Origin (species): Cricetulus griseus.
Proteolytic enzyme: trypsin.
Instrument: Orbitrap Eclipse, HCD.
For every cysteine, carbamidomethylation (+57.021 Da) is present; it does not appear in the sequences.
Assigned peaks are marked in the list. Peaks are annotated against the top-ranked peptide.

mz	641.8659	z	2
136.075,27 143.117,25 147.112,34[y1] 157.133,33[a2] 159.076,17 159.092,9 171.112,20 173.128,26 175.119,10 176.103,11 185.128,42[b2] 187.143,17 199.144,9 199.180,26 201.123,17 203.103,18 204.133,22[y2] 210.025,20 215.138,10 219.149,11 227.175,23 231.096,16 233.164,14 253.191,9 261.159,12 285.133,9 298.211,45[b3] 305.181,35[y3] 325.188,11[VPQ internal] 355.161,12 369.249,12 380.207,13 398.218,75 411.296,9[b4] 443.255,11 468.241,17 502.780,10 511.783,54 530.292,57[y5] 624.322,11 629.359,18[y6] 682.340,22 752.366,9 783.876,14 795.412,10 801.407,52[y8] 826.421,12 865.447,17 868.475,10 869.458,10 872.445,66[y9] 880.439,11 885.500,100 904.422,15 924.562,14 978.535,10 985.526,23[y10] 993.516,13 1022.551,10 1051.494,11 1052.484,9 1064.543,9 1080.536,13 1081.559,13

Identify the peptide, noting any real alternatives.
ALLLAGDVPQTGK
Est. probability: 0.99
Close rivals: -

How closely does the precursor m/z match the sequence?
m/z (calc) = 641.8719; error = -9.4 ppm.